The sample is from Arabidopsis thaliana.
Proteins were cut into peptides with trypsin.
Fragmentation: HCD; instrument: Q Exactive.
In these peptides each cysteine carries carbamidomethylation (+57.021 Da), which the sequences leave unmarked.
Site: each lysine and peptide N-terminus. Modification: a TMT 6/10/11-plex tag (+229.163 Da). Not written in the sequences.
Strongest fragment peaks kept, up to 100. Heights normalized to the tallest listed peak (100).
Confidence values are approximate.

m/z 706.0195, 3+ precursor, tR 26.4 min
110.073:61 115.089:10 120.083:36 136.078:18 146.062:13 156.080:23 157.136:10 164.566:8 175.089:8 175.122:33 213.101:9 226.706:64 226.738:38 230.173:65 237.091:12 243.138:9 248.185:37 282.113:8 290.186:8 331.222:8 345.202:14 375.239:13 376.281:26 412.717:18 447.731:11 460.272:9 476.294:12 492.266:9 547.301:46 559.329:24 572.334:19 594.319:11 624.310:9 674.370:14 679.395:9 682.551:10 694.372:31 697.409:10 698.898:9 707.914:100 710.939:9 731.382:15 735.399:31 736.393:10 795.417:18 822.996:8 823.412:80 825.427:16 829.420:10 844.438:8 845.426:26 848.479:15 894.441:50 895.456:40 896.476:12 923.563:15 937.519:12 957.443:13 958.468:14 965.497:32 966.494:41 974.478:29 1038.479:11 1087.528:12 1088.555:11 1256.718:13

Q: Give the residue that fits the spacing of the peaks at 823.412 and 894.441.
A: The difference is 71.029, which corresponds to alanine (A), residue mass 71.037.

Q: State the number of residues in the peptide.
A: Peptide length = 17 residues.

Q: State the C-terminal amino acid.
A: Arginine, R.

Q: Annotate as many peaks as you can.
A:
175.122 y1 +R
375.239 y3 +SL
476.294 y4 +T
1038.479 y9
331.222 b1 +T
547.301 b3 +SE
694.372 b4 +F
823.412 b5 +E
894.441 b6 +A
965.497 b7 +A
559.329 y5-CH4SO
731.382 y7-CH4SO
845.426 y8-CH4SO
974.478 y9-CH4SO
795.417 a5
120.083 immonium F
230.173 intact tag
895.456 b6 M+1

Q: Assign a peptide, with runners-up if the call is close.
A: TSEFEAAIENGDM(+15.99)TSLR
Confidence: confident

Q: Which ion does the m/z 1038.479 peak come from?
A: At m/z 1038.479 the ion is y9, which denotes the last 9 residues (ENGDMTSLR), charge 1+.

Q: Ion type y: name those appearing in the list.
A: y1, y3, y4 and y9.

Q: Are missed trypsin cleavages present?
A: Zero missed sites.

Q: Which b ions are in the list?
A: b1, b3, b4, b5, b6 and b7.